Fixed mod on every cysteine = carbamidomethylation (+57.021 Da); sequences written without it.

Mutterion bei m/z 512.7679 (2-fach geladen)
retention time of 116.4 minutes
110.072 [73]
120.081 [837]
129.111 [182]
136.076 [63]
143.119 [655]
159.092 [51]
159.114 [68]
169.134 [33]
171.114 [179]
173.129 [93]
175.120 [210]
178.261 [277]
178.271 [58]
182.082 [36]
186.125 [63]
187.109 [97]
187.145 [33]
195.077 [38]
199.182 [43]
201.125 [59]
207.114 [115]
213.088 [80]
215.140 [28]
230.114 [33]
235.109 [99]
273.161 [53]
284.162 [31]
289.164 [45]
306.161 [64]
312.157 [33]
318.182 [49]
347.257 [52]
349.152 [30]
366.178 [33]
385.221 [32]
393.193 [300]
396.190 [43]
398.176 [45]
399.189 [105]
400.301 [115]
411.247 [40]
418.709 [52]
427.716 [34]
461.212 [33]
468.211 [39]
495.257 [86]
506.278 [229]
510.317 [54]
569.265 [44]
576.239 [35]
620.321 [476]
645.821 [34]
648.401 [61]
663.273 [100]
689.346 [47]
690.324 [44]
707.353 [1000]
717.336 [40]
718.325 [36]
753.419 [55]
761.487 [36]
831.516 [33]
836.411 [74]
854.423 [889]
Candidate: GLFSNLSMR
Probability correct: 0.99
Mods: none; Elemental formula: C44H73N13O13S; Error: +4.0 ppm; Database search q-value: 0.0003; From protein: Probable aspartate aminotransferase protein (RHE_PF00273, Q2JZ23); Species: Rhizobium etli; Neutral mass: 1023.521 Da; Order taken from the database: G1-L2
Interpreted peaks: 175.120 [y1]; 306.161 [y2]; 393.193 [y3]; 506.278 [y4]; 620.321 [y5]; 707.353 [y6]; 854.423 [y7]; 427.716 [y7 2+]; 171.114 [b2]; 318.182 [b3]; 689.346 [y6-H2O]; 690.324 [y6-NH3]; 836.411 [y7-H2O]; 418.709 [y7-H2O 2+]; 143.119 [a2]; 173.129 [internal LS-CO]; 201.125 [internal LS]; 207.114 [internal FS-CO]; 235.109 [internal FS]; 349.152 [internal FSN]; 120.081 [imm F]

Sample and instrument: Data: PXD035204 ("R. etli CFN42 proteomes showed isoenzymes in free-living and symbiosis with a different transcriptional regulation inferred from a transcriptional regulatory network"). The biological material was derived from Rhizobium etli CFN 42. The peptides result from digestion with trypsin. Mass spectrometer: LTQ. Fragmentation method: HCD.